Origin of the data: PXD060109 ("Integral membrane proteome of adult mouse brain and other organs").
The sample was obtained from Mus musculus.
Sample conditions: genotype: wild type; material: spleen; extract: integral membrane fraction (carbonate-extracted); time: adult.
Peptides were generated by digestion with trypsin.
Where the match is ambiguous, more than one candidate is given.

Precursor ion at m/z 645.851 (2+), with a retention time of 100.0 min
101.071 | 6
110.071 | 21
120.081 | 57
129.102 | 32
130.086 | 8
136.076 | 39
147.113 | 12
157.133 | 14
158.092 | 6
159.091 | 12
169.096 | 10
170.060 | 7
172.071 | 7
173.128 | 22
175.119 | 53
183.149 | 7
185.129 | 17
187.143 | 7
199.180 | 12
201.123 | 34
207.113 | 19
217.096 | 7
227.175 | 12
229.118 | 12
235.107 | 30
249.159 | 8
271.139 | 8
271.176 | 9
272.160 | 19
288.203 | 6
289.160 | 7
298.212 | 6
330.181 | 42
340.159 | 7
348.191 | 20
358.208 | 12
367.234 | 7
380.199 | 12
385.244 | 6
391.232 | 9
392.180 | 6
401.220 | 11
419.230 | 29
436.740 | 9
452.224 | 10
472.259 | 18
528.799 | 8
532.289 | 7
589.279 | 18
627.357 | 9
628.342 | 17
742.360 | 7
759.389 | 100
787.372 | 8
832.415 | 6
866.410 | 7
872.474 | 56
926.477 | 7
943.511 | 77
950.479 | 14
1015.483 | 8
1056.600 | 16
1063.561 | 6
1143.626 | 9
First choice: FSIAILGHYNR, 99%
Modified residues: none
Formula: C60H91N17O15
Calculated monoisotopic mass: 1289.6881 Da
Bonds covered: 9 of 10
Species: Mus musculus
Assignments: y1 = 175.119 | y2 = 289.160 | y3 = 452.224 | y4 = 589.279 | y6 = 759.389 | y6^2 = 380.199 | y7 = 872.474 | y7^2 = 436.740 | y8 = 943.511 | y8^2 = 472.259 | y9 = 1056.600 | y9^2 = 528.799 | y10 = 1143.626 | b2 = 235.107 | b3 = 348.191 | b4 = 419.230 | y1-NH3 = 158.092 | y6-NH3 = 742.360 | y8-NH3 = 926.477 | b2-H2O = 217.096 | b3-H2O = 330.181 | b4-H2O = 401.220 | a2 = 207.113 | a4 = 391.232 | internal-IA-CO = 157.133 | internal-SI-CO = 173.128 | internal-IA = 185.129 | internal-IL-CO = 199.180 | internal-SI = 201.123 | internal-IL = 227.175 | internal-SIA = 272.160 | internal-IAI = 298.212 | internal-SIAI = 385.244 | imm. H = 110.071 | imm. F = 120.081 | imm. Y = 136.076